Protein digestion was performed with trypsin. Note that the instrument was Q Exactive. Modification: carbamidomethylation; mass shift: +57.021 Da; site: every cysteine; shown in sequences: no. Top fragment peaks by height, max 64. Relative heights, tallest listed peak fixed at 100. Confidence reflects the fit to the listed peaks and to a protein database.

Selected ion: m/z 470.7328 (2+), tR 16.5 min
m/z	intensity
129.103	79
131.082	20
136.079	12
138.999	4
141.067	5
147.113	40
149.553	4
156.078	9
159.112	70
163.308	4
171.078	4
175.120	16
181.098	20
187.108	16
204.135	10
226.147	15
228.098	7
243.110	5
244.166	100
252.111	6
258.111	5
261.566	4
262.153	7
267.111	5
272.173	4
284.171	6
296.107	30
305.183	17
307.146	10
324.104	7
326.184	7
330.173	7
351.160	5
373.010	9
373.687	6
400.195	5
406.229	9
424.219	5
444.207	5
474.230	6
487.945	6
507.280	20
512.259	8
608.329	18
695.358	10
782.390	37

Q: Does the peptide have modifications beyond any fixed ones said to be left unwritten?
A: Negative.

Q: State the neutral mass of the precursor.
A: Neutral mass: 939.451 Da; formula: (m/z − 1.00728) × 2.

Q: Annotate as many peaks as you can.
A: 129.103 [y1-H2O]; 131.082 [a2]; 141.067 [b2-H2O]; 147.113 [y1]; 187.108 [y2-NH3]; 204.135 [y2]; 228.098 [b3-H2O]; 305.183 [y3]; 406.229 [y4]; 507.280 [y5]; 608.329 [y6]; 695.358 [y7]; 782.390 [y8]

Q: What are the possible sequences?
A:
1) GTSSTTTTGK - 99%

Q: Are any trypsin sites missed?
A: Zero.

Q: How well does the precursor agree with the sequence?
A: By calculation the m/z is 470.7327, which means an error of +0.2 ppm.

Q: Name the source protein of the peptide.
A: Plasminogen (PLG, P00747), residues 387 to 396.

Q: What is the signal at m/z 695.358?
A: It is y7 at m/z 695.358: the last 7 residues (STTTTGK), charge 1+.